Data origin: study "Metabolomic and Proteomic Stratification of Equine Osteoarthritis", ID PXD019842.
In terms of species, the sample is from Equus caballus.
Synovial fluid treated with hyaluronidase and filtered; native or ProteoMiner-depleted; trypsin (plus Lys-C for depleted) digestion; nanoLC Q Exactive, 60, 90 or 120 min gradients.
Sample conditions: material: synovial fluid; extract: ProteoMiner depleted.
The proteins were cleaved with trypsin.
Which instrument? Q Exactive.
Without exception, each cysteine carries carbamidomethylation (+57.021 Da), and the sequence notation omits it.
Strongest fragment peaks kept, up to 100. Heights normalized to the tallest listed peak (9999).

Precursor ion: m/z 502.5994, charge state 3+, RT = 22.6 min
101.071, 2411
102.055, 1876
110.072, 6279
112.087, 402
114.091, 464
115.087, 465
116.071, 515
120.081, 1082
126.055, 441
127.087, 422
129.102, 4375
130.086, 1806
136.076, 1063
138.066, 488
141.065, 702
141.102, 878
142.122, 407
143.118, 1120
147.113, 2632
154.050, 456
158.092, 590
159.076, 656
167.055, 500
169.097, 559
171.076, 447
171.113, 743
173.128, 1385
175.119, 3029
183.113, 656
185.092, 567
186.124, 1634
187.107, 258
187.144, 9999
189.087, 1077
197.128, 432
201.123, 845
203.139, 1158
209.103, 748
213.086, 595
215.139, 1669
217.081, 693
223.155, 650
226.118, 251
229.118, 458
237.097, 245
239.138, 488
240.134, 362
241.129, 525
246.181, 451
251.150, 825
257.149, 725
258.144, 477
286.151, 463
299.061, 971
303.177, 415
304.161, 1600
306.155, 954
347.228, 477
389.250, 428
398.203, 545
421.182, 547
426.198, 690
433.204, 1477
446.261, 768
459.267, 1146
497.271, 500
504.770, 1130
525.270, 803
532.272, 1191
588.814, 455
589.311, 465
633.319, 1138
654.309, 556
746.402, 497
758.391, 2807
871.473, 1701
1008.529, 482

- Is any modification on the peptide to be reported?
  No, nothing to report.

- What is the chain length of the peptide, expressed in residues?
  The peptide has 14 residues.

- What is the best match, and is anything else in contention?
  TLDPAHLGQNGVQR (confidence 99%)

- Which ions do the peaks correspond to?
  a2 at 187.14 | imm(H) at 110.07 | y1 at 175.12 | y7 at 758.39 | imm(Q) at 101.07 | y8 at 871.47 | b2 at 215.14 | y4 at 459.27 | y9^2 at 504.77 | internal-PAH at 306.16 | y1-NH3 at 158.09 | internal-DPAH at 421.18 | y9 at 1008.53 | y11^2 isotope at 589.31 | y2-NH3 at 286.15 | y11^2 at 588.81 | b2-H2O at 197.13 | y2 at 303.18 | imm(R-NH3) at 112.09

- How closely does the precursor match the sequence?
  That is an error of +1.1 ppm, since the calculated m/z is 502.5988.

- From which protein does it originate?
  Complement C3 (C3, F7BTW7), residues 945 to 958.